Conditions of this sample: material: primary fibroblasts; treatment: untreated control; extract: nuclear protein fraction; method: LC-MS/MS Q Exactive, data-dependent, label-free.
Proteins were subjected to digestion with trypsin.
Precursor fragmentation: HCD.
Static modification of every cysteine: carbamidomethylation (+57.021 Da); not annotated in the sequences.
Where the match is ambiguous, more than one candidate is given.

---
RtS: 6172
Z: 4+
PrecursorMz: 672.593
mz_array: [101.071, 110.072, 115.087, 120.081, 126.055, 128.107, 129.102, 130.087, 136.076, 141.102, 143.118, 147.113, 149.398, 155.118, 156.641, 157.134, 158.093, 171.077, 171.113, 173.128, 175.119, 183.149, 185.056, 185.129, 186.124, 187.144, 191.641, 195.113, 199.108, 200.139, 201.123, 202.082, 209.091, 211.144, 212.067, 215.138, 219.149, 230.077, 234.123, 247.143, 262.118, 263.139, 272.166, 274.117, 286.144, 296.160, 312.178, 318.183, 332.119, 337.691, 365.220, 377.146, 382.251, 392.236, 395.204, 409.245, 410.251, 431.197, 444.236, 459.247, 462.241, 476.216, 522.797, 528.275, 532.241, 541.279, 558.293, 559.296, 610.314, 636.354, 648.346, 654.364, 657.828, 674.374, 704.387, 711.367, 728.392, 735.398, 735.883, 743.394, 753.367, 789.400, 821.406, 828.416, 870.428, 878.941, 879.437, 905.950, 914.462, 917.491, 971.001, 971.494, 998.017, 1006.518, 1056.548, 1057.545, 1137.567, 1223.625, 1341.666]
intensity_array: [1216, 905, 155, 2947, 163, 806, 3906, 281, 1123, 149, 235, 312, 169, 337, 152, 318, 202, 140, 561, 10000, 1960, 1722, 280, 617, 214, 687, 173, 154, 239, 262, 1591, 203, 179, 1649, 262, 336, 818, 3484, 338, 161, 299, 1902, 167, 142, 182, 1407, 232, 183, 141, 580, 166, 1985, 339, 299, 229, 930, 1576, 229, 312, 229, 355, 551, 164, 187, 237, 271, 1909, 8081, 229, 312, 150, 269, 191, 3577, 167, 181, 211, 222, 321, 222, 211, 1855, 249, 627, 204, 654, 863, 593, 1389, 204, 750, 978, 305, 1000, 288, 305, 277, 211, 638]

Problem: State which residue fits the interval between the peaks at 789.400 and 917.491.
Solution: It works out to 128.091, which fits lysine (K) (residue mass 128.095).

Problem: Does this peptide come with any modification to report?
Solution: Yes, modified as follows: deamidation on N19.

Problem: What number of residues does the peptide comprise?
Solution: It has 24 residues.

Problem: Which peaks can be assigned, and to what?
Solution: a2 (173.128), y5 (674.374), int. DN (230.077), imm F (120.081), int. DNF (377.146), y1 (175.119), y6 (789.400), b2 (201.123), y16++ (914.462), imm Y (136.076), y18++ (1006.518), y17++ isotope (971.494), imm H (110.072), y15++ isotope (879.437), int. FV-CO (219.149), y17++ (971.001), y15++ (878.941), y11 (1341.666), y14++ (828.416), int. AL (185.129), y16-NH3++ (905.950), y5++ (337.691), int. VA (171.113), int. VDNF (476.216), int. NF-CO (234.123), int. AL-CO (157.134), y18-NH3++ (998.017), int. NF (262.118), y9 (1137.567), int. VA-CO (143.118), y2 (312.178), y6++ (395.204), y3 (459.247), int. KG (186.124), y15-NH3++ (870.428), y7 (917.491), int. DN-CO (202.082), y1-NH3 (158.093), int. FVA (318.183), int. FV (247.143)

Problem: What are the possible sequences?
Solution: TVDNFVALATGEKGFGYKN(deam)SKFHR, 0.99